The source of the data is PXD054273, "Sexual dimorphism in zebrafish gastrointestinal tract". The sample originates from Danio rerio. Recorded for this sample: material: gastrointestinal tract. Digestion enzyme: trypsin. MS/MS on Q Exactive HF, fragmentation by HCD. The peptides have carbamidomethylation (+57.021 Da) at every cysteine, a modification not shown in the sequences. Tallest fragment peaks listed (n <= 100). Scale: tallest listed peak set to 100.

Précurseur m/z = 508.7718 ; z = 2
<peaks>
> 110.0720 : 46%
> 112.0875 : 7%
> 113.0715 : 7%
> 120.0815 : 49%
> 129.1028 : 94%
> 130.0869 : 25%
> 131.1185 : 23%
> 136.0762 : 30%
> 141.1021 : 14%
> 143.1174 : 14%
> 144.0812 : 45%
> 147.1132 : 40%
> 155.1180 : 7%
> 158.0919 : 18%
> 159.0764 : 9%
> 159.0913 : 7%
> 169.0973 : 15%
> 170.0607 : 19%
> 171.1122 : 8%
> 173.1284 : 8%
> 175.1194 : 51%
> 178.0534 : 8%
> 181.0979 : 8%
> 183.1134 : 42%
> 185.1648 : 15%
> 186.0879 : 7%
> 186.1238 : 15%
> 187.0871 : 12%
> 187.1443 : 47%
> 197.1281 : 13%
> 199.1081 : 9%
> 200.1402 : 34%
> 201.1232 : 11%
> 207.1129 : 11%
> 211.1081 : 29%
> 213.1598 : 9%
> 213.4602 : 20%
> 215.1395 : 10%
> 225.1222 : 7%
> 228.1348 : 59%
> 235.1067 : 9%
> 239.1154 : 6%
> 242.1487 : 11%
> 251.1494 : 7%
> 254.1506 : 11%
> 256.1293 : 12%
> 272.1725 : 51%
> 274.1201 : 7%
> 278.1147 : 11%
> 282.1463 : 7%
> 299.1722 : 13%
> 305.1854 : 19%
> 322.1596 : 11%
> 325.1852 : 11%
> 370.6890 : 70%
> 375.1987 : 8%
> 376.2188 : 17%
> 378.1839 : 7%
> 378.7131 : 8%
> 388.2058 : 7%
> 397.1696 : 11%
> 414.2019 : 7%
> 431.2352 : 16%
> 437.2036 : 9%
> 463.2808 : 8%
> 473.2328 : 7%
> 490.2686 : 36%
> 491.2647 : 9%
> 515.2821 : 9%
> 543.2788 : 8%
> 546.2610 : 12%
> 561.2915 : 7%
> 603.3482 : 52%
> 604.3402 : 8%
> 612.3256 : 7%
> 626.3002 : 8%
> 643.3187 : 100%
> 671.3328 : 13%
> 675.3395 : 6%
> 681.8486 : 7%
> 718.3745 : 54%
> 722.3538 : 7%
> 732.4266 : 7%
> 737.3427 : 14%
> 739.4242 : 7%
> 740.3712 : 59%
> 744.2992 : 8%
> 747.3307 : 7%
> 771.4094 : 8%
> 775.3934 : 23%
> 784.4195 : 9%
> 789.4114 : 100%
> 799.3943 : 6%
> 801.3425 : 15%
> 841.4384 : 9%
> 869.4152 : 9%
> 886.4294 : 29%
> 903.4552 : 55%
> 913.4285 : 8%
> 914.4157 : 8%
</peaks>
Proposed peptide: LNADLNAGTK
Confidence in the match: 99%
Alternative assignments: none found
Monoisotopic mass: 1015.5298 Da
Cleavages seen: 8 of 9
Measured neutral mass: 1015.529 Da
Residues the ladder does not order: G8-T9
Labelled peaks:
- y8, 789.41
- y1-H2O, 129.10
- b2, 228.13
- y9, 903.46
- y7, 718.37
- y6, 603.35
- y1, 147.11
- y5, 490.27
- a2, 200.14
- b2-NH3, 211.11
- y9-NH3, 886.43
- y1-NH3, 130.09
- y3, 305.19
- y4, 376.22
- b3, 299.17
- b4-NH3, 397.17
- y5-NH3, 473.23
- b3-NH3, 282.15
- b4, 414.20